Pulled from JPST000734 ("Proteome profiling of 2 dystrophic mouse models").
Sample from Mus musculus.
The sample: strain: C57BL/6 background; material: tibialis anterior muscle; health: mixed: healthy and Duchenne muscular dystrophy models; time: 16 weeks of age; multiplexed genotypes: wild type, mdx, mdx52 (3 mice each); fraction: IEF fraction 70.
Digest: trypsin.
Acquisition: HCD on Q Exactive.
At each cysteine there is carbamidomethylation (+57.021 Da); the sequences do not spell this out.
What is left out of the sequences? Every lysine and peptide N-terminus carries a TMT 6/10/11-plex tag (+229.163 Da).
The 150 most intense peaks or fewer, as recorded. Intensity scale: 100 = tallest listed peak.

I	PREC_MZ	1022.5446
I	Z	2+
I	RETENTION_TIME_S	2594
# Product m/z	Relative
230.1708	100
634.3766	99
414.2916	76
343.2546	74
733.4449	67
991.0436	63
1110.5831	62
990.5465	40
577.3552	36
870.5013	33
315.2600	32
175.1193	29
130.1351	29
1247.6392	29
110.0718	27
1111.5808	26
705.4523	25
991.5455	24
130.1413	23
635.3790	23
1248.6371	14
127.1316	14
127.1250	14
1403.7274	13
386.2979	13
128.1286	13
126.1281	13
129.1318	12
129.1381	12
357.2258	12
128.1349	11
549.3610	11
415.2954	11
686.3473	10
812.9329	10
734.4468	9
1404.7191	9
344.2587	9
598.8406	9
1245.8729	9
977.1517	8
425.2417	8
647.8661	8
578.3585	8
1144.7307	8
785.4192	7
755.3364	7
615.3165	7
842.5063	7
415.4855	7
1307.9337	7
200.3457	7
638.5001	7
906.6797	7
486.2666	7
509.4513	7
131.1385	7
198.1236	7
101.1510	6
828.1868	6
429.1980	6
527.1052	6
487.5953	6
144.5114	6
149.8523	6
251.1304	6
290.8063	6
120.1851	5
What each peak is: [(175.1193, "y1 +R"), (343.2546, "b1 +L"), (414.2916, "b2 +A"), (577.3552, "b3 +Y"), (634.3766, "b4 +G"), (733.4449, "b5 +V"), (870.5013, "b6 +H"), (647.8661, "b10++"), (357.2258, "y3-CH4SO"), (486.2666, "y4-CH4SO"), (686.3473, "y6-CH4SO"), (785.4192, "y7-CH4SO"), (1110.5831, "y10-CH4SO"), (1247.6392, "y11-CH4SO"), (1403.7274, "y13-CH4SO"), (315.2600, "a1"), (386.2979, "a2"), (549.3610, "a3"), (705.4523, "a5"), (842.5063, "a6"), (990.5465, "prec-CH4SO++"), (425.2417, "internal PVEV"), (429.1980, "internal EVAE"), (110.0718, "immonium H"), (230.1708, "tag ion"), (126.1281, "reporter ion"), (127.1250, "reporter ion"), (127.1316, "reporter ion"), (128.1286, "reporter ion"), (128.1349, "reporter ion"), (129.1318, "reporter ion"), (129.1381, "reporter ion"), (130.1351, "reporter ion"), (130.1413, "reporter ion"), (131.1385, "reporter ion"), (344.2587, "b1 iso1"), (415.2954, "b2 iso1"), (578.3585, "b3 iso1"), (635.3790, "b4 iso1"), (734.4468, "b5 iso1"), (991.0436, "prec-CH4SO++ iso1"), (991.5455, "prec-CH4SO++ iso2"), (1111.5808, "y10-CH4SO iso1"), (1248.6371, "y11-CH4SO iso1"), (1404.7191, "y13-CH4SO iso1")]
Match: LAYGVHPVEVAEEVM(+15.99)R (firm)
Modified residues: oxidation on M15
Molecular formula: C88[13C]4H147N22[15N]O27S
Calculated monoisotopic mass: 2043.0662 Da
Precursor error: +4.1 ppm
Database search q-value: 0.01
Protein's organism: Mus musculus
Precursor neutral mass: 2043.075 Da
Order not fixed by the main ion series: P7-V10, A11-M15